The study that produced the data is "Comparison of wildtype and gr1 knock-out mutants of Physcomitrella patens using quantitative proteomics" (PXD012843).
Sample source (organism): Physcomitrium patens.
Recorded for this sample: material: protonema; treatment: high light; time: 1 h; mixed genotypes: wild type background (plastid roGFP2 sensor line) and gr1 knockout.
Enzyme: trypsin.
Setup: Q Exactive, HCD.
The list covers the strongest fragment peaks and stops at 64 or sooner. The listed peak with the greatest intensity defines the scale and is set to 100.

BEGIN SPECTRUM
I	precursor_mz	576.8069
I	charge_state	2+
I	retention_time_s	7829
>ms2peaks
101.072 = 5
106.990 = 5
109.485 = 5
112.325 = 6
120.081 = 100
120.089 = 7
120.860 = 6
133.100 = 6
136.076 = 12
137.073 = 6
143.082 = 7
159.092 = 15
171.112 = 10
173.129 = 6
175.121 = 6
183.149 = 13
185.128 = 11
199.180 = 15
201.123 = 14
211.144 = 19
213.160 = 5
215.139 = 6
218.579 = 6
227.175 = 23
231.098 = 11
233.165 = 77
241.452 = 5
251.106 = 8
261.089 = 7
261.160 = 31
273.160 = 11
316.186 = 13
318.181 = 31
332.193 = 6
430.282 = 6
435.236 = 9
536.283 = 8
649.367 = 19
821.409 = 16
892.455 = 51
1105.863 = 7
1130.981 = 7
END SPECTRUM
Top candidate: FLAGDLTPYR (confidence 0.99)
Molecular formula: C54H81N13O15 | Monoisotopic mass: 1151.5975 Da | Mass error: +1.5 ppm | Bonds covered: 6 of 9 | Protein: protein disulfide-isomerase (LOC112294961, A9RDR2) | Residues: 389-398 | Species: Physcomitrium patens | Measured neutral mass: 1151.599 Da
Matched peaks:
imm. F: 120.081
imm. Y: 136.076
y1: 175.121
internal LA: 185.128
internal LT: 215.139
a2: 233.165
b2: 261.160
y5-H2O^2: 316.186
b3: 332.193
y3: 435.236
y4: 536.283
y5: 649.367
y7: 821.409
y8: 892.455